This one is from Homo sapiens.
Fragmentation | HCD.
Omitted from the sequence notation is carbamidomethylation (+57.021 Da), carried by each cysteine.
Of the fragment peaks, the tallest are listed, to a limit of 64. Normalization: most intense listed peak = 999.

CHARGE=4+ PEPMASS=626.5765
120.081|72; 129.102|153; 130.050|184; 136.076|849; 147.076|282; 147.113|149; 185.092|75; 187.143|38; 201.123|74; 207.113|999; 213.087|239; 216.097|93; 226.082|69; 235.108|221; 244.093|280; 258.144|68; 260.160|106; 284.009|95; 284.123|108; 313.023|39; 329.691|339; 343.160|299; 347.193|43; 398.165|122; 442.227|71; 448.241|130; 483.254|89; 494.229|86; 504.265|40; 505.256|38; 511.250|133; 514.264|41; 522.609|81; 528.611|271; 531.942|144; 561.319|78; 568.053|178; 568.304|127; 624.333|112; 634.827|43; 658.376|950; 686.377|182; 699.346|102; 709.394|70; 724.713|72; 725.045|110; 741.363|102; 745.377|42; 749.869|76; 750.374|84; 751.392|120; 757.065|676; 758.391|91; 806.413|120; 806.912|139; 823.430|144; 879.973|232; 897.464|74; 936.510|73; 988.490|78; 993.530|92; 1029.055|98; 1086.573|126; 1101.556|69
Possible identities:
#1 AYPDANLLNDRVLRAMLKAEET	very likely, 90%
Chemical formula: C108H179N31O35S | Calculated monoisotopic mass: 2502.2901 Da | Error: -5.3 ppm | Protein match: G1/S-specific cyclin-D1 (CCND1, P24385) | Protein positions: 16-37 | Protein's organism: Homo sapiens | Measured neutral mass: 2502.277 Da | Residues the ladder does not order: A1-Y2, N9-R14, A15-A19, E20-T22
Peak annotations:
136.076 → immonium Y
207.113 → a2
235.108 → b2
284.123 → internal-PDA
343.160 → internal-LND
398.165 → internal-PDAN
511.250 → internal-PDANL
568.053 → y20++++
568.304 → y20++++ iso1
624.333 → internal-PDANLL
686.377 → y18+++
709.394 → b19+++
724.713 → y19+++
725.045 → y19+++ iso1
757.065 → y20+++
806.413 → b14++
806.912 → b14++ iso1
823.430 → y14++
879.973 → y15++
936.510 → y16++
993.530 → y17++
1029.055 → y18++
1086.573 → y19++